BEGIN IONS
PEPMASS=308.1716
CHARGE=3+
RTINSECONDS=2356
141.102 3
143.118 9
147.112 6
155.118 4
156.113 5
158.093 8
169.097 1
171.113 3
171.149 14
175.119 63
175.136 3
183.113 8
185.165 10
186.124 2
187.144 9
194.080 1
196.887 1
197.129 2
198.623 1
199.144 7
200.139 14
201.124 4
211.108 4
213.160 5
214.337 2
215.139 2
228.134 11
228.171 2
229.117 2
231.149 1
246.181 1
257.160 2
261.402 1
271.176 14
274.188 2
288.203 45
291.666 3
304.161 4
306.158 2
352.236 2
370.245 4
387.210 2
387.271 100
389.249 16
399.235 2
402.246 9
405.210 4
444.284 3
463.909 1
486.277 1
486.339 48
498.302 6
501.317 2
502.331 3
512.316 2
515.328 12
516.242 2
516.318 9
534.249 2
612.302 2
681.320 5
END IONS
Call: LKFETER (confident, 99%)
Formula: C41H67N11O13; Error: +1.1 ppm; Protein match: Keratin, type I cytoskeletal 20 (Krt20, P25030); Position in protein: 162-168; Organism: Rattus norvegicus; Observed mass: 921.493 Da; Order not fixed by the main ion series: L1-K2
Assigned peaks: 175.119 (y1), 304.161 (y2), 405.210 (y3), 534.249 (y4), 681.320 (y5), 389.249 (b3), 158.093 (y1-NH3), 516.242 (y4-H2O), 186.124 (b3-H2O++)

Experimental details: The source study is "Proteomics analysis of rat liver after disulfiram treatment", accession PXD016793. The specimen is from Rattus norvegicus. Sample details: strain: Sprague-Dawley; material: liver; treatment: disulfiram; dose: 100 mg/kg body weight; medium: standard diet; time: 12 weeks. Digestion was done with trypsin. Instrument and fragmentation method: Q Exactive, HCD.